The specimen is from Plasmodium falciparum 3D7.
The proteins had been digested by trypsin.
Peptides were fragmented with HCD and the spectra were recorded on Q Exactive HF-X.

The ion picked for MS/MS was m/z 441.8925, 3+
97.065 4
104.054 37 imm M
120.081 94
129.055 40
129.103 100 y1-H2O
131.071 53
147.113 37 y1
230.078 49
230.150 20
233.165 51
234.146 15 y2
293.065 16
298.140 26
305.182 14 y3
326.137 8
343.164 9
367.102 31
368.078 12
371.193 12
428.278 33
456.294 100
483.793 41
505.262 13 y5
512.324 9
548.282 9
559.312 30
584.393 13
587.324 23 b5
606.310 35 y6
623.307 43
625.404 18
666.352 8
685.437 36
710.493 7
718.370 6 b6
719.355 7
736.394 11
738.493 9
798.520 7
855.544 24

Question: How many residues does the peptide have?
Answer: Number of residues: 12.

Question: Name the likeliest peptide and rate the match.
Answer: KMVDIMTAEASK (confidence 0.99)